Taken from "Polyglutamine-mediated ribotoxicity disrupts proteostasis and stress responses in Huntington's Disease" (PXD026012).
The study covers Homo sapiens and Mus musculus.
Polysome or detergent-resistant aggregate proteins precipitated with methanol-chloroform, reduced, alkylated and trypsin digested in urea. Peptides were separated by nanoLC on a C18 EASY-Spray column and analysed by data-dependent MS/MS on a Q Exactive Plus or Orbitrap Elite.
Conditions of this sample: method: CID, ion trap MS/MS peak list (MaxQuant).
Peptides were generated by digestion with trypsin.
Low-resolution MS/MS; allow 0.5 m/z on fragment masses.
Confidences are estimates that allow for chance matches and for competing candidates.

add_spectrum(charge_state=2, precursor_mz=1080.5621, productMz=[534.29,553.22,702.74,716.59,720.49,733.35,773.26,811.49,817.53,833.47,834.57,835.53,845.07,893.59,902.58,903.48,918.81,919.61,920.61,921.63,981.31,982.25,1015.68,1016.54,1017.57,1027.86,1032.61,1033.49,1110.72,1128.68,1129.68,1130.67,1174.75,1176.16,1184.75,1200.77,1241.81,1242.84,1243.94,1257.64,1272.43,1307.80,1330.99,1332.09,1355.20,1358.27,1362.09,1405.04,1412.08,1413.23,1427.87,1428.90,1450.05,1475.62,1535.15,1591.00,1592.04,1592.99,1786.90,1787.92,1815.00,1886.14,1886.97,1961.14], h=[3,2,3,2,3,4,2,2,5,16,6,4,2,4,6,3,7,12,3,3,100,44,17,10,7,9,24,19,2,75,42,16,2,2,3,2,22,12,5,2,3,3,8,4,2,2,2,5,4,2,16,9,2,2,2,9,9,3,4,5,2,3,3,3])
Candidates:
* (+57.02)-AAPC(+57.02)IYWLPLTDSQIVQK 80%
* something unlisted 20%
Precursor neutral mass: 2159.110 Da
Labelled peaks: 981.31 y16^2+, 1128.68 y10, 1032.61 b8, 1241.81 y11, 1033.49 b8 isotope, 1427.87 y12, 919.61 b7, 1428.90 y12 isotope, 1592.04 y13 isotope, 1591.00 y13, 817.53 y7, 1787.92 b15 isotope, 1786.90 b15, 733.35 b6, 920.61 b7 isotope, 1886.14 b16, 1961.14 y16, 1886.97 b16 isotope, 1110.72 y10-H2O